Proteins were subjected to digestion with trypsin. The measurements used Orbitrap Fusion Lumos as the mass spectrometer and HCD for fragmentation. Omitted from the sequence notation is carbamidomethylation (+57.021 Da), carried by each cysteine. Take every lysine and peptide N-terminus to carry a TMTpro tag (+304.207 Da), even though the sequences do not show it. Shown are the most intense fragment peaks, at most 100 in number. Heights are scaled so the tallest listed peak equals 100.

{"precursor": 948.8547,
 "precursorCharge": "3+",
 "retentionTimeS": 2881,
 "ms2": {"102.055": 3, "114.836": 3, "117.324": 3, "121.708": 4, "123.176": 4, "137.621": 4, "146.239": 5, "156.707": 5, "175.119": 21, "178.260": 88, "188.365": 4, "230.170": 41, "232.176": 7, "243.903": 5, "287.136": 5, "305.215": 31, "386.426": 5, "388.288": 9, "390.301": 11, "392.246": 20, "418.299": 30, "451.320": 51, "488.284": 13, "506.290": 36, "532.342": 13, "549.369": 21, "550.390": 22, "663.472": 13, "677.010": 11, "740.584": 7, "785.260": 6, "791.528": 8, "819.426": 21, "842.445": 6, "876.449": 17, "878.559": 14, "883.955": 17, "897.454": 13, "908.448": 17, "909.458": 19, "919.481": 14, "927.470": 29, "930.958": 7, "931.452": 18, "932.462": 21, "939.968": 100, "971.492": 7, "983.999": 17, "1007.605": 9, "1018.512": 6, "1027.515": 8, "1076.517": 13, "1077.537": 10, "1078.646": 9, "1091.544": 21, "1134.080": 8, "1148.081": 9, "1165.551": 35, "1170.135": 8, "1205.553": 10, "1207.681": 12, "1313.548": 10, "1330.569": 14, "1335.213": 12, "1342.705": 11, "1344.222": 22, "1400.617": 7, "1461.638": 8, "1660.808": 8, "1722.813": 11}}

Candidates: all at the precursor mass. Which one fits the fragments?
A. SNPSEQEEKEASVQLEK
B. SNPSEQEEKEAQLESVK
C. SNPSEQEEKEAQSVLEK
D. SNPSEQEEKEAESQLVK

SNPSEQEEKEAESQLVK (D). Matching b and y ions: 12 for A, 14 for B, 12 for C and 20 for D.

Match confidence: 0.99
Peak identities: 102.06 (immonium E) | 305.22 (tag ion) | 392.25 (b1) | 451.32 (y1) | 488.28 (b2-H2O) | 506.29 (b2) | 550.39 (y2) | 663.47 (y3) | 791.53 (y4) | 819.43 (b5) | 878.56 (y5) | 883.96 (b10 2+) | 919.48 (b11 2+) | 984.00 (b12 2+) | 1007.61 (y6) | 1018.51 (b13-H2O 2+) | 1027.52 (b13 2+) | 1076.52 (b7) | 1078.65 (y7) | 1091.54 (b14 2+) | 1148.08 (b15 2+) | 1170.14 (y15 2+) | 1205.55 (b8) | 1207.68 (y8)